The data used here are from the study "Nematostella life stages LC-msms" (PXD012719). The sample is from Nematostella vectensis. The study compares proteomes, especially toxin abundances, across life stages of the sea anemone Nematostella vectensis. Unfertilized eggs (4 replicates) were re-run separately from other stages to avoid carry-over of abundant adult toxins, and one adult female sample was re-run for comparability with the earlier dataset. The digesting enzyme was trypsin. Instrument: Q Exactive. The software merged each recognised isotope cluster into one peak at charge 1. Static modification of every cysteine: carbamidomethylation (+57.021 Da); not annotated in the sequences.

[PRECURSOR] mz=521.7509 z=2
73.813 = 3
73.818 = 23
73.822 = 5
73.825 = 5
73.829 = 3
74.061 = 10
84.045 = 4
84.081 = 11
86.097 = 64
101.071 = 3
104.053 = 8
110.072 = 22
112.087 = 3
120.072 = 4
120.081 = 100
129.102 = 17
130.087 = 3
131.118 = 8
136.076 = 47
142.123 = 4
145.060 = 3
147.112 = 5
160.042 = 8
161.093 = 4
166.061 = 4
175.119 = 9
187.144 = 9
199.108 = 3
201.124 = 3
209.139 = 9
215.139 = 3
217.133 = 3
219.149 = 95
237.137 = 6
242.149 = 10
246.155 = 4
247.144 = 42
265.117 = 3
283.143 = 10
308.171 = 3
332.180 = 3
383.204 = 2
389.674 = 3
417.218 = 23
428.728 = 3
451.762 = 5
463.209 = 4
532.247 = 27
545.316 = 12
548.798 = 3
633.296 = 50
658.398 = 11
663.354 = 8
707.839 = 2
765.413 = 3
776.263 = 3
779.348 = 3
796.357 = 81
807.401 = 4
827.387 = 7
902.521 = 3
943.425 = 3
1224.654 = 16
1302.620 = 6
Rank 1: VFYTDANGR (99%)
Mods: none; Matched intensity: 58%; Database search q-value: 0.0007; Protein match: Alpha-mannosidase (NEMVEDRAFT_v1g244860, A7SFA1); Protein positions: 718-726; Precursor neutral mass: 1041.487 Da; Order not fixed by the main ion series: A6-G8
Annotation: immonium T 74.061, immonium R-NH3 112.087, immonium F 120.081, immonium Y 136.076, y1 175.119, a2 219.149, b2 247.144, int(YT) 265.117, y7-H2O²⁺ 389.674, y4 417.218, y8-H2O²⁺ 463.209, y5 532.247, y6 633.296, y7 796.357, y8 943.425